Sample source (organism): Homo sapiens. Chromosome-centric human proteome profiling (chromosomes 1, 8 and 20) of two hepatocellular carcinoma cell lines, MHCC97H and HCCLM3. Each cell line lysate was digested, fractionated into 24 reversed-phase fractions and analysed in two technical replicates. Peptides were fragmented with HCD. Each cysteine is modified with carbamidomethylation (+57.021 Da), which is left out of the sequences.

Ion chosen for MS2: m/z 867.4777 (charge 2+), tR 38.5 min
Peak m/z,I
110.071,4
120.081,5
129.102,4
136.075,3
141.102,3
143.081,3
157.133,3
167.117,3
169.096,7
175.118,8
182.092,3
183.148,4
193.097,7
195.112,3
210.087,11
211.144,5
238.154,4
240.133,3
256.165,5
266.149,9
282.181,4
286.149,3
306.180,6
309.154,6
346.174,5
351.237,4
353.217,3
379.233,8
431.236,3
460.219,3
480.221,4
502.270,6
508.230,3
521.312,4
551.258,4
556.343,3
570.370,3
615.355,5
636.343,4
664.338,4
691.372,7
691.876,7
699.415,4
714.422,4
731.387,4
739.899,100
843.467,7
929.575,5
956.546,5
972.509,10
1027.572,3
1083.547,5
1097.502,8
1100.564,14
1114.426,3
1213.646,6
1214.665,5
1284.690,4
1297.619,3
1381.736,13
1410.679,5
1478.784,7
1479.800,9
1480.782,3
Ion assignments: 175.118 = y1 | 431.236 = y3 | 502.270 = y4 | 615.355 = y5 | 714.422 = y6 | 843.467 = y7 | 972.509 = y8 | 1100.564 = y9 | 1213.646 = y10 | 1284.690 = y11 | 1381.736 = y12 | 691.372 = y12 2+ | 1478.784 = y13 | 739.899 = y13 2+ | 143.081 = b2 | 256.165 = b3 | 353.217 = b4 | 521.312 = b6 | 286.149 = y2-NH3 | 1083.547 = y9-NH3 | 731.387 = y13-NH3 2+ | 238.154 = b3-H2O | 1214.665 = b12-H2O | 141.102 = int. PA-CO | 167.117 = int. PP-CO | 169.096 = int. PA | 183.148 = int. LP-CO | 195.112 = int. PP | 211.144 = int. LP | 266.149 = int. PPA | 282.181 = int. ALP | 379.233 = int. ALPP | 691.876 = y12 2+ 13C | 1479.800 = y13 13C
Best hit: AALPPAIQEEVLAQQR (high, 99%)
Molecular formula: C76H128N22O24 | Mass error: -3.7 ppm | Share of listed intensity explained: 69% | Backbone bonds with an ion: 13 of 15 | Source protein: E3 ubiquitin-protein ligase HUWE1 (HUWE1, Q7Z6Z7) | Position in protein: 3023-3038 | Taxon: Homo sapiens | Neutral mass: 1732.941 Da | Residues whose order the peaks leave open: none